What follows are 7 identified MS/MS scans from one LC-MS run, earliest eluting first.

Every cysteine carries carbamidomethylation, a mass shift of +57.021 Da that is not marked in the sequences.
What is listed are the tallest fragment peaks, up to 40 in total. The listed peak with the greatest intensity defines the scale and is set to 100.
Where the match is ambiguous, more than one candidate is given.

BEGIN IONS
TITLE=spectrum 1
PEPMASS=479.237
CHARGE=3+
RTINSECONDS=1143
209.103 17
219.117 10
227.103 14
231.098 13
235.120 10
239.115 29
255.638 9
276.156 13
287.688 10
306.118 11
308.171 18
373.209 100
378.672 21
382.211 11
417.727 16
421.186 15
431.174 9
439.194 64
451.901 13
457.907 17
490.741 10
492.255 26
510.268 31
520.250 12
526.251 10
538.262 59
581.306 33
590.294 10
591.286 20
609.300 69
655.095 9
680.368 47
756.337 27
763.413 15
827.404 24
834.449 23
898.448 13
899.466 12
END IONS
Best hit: HTEAVAM[Oxidation]VAHPEK, probability 99%
Identified fragments: 276.156 (y2) | 373.209 (y3) | 510.268 (y4) | 255.638 (y4++) | 581.306 (y5) | 680.368 (y6) | 827.404 (y7) | 898.448 (y8) | 239.115 (b2) | 439.194 (b4) | 538.262 (b5) | 609.300 (b6) | 756.337 (b7) | 378.672 (b7++) | 492.255 (y4-H2O) | 763.413 (y7-CH4SO) | 834.449 (y8-CH4SO) | 590.294 (y11-H2O++) | 421.186 (b4-H2O) | 520.250 (b5-H2O) | 591.286 (b6-H2O) | 457.907 (parent-CH4SO+++) | 209.103 (int(AH)) | 227.103 (int(PE)) | 231.098 (int(TE)) | 235.120 (int(HP)) | 308.171 (int(VAH))

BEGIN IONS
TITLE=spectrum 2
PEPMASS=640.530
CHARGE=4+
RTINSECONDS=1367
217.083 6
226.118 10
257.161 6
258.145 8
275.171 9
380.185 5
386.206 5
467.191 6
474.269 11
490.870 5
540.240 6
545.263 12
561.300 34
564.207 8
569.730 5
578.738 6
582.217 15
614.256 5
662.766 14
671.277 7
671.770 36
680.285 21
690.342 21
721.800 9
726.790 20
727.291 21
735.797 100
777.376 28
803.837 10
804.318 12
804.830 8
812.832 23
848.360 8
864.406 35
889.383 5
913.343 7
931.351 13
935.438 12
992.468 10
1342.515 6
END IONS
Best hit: EAEHDPDHPQADQPGASSESAQQK, probability 99%
Identified fragments: 275.171 (y2) | 474.269 (y4) | 561.300 (y5) | 690.342 (y6) | 777.376 (y7) | 864.406 (y8) | 935.438 (y9) | 992.468 (y10) | 545.263 (y11++) | 467.191 (b4) | 582.217 (b5) | 931.351 (b8) | 578.738 (b10++) | 614.256 (b11++) | 1342.515 (b12) | 671.770 (b12++) | 735.797 (b13++) | 490.870 (b13+++) | 812.832 (b15++) | 848.360 (b16++) | 257.161 (y2-H2O) | 258.145 (y2-NH3) | 386.206 (y3-NH3) | 380.185 (y7-H2O++) | 564.207 (b5-H2O) | 913.343 (b8-H2O) | 569.730 (b10-H2O++) | 662.766 (b12-H2O++) | 726.790 (b13-H2O++) | 727.291 (b13-NH3++) | 803.837 (b15-H2O++) | 804.318 (b15-NH3++) | 217.083 (int(SE)) | 226.118 (int(PQ)) | 540.240 (int(PQADQ))

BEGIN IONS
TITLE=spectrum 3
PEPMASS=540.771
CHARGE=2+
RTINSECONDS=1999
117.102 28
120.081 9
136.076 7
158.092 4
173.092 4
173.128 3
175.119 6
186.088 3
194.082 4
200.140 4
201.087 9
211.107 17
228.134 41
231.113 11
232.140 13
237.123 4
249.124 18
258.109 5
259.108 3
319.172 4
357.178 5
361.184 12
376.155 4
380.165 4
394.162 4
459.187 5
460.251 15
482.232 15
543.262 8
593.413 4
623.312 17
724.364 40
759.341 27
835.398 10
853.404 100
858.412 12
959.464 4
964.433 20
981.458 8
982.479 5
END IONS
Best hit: VQETYVEGR, probability 99%
Identified fragments: 175.119 (y1) | 232.140 (y2) | 361.184 (y3) | 460.251 (y4) | 623.312 (y5) | 724.364 (y6) | 853.404 (y7) | 981.458 (y8) | 228.134 (b2) | 357.178 (b3) | 158.092 (y1-NH3) | 835.398 (y7-H2O) | 964.433 (y8-NH3) | 482.232 (y8-H2O++) | 211.107 (b2-NH3) | 200.140 (a2) | 258.109 (int(QE)) | 394.162 (int(ETY)) | 136.076 (immonium Y)

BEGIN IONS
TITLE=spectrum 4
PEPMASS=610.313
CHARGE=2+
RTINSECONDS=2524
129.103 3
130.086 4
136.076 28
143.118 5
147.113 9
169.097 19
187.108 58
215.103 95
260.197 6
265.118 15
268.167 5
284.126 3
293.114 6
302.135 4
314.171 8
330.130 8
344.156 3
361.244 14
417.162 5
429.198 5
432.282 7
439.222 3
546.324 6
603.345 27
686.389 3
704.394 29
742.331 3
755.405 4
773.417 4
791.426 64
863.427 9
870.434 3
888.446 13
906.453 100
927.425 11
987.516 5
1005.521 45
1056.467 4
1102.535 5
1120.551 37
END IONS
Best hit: VDVDSTGNATLK, probability 99%
Identified fragments: 147.113 (y1) | 260.197 (y2) | 361.244 (y3) | 432.282 (y4) | 546.324 (y5) | 603.345 (y6) | 704.394 (y7) | 791.426 (y8) | 906.453 (y9) | 1005.521 (y10) | 1120.551 (y11) | 215.103 (b2) | 314.171 (b3) | 429.198 (b4) | 129.103 (y1-H2O) | 130.086 (y1-NH3) | 686.389 (y7-H2O) | 773.417 (y8-H2O) | 888.446 (y9-H2O) | 987.516 (y10-H2O) | 1102.535 (y11-H2O) | 187.108 (a2) | 284.126 (int(VDS-H2O)) | 302.135 (int(VDS)) | 330.130 (int(DVD)) | 344.156 (int(TGNA)) | 417.162 (int(DVDS))

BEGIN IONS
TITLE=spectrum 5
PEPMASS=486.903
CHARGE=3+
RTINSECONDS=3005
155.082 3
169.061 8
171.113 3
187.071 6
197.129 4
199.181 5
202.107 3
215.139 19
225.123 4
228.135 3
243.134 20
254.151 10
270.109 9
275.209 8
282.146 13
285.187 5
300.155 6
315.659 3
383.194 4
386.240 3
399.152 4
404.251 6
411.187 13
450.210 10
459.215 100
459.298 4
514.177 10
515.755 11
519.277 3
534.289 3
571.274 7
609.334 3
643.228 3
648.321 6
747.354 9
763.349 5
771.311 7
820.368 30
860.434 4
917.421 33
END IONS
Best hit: EGLELPGDEDEKK, probability 99%
Identified fragments: 275.209 (y2) | 404.251 (y3) | 519.277 (y4) | 648.321 (y5) | 763.349 (y6) | 820.368 (y7) | 917.421 (y8) | 459.215 (y8++) | 515.755 (y9++) | 187.071 (b2) | 300.155 (b3) | 386.240 (y3-H2O) | 315.659 (y5-H2O++) | 450.210 (y8-H2O++) | 571.274 (y10-H2O++) | 169.061 (b2-H2O) | 282.146 (b3-H2O) | 411.187 (b4-H2O) | 155.082 (int(PG)) | 171.113 (int(GL)) | 215.139 (int(LE-CO)) | 225.123 (int(LE-H2O)) | 243.134 (int(LE)) | 270.109 (int(PGD)) | 383.194 (int(LPGD)) | 399.152 (int(PGDE)) | 514.177 (int(PGDED))

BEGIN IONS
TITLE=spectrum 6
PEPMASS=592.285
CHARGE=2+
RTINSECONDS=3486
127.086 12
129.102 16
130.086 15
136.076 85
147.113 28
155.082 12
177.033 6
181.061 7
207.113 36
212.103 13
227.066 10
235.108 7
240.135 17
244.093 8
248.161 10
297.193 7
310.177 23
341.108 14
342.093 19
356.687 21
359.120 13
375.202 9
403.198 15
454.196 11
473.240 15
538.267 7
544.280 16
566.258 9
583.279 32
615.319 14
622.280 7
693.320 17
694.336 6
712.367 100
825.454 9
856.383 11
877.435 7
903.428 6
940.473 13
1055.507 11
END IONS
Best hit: QDDLPAAYYK, probability 99%
Identified fragments: 147.113 (y1) | 310.177 (y2) | 473.240 (y3) | 544.280 (y4) | 615.319 (y5) | 712.367 (y6) | 356.687 (y6++) | 825.454 (y7) | 940.473 (y8) | 1055.507 (y9) | 244.093 (b2) | 359.120 (b3) | 129.102 (y1-H2O) | 130.086 (y1-NH3) | 227.066 (b2-NH3) | 341.108 (b3-H2O) | 342.093 (b3-NH3) | 454.196 (b4-H2O) | 622.280 (b6-H2O) | 693.320 (b7-H2O) | 856.383 (b8-H2O) | 583.279 (parent-H2O++) | 207.113 (int(AY-CO)) | 235.108 (int(AY)) | 240.135 (int(PAA)) | 403.198 (int(PAAY)) | 566.258 (int(PAAYY)) | 136.076 (immonium Y)

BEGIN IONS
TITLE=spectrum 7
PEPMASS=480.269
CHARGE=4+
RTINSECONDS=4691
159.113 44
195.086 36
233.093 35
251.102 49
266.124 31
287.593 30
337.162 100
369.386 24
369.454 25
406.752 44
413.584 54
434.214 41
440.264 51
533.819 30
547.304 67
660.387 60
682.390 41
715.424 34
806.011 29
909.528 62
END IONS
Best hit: GHAAPILYSVQVELGHVK, probability 99%
Identified fragments: 440.264 (y4) | 682.390 (y6) | 909.528 (y8) | 195.086 (b2) | 266.124 (b3) | 337.162 (b4) | 434.214 (b5) | 547.304 (b6) | 660.387 (b7) | 233.093 (int(YS-H2O)) | 251.102 (int(YS))

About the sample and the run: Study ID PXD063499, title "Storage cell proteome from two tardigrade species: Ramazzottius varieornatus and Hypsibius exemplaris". Species listed for the study: Ramazzottius varieornatus and Hypsibius exemplaris. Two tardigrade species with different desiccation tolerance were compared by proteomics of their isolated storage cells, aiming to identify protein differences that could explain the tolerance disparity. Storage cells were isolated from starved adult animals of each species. Sample conditions: material: storage cells; treatment: starved 48 h. Peptides were generated by digestion with trypsin. Acquisition details: instrument Orbitrap Exploris 480, fragmentation HCD.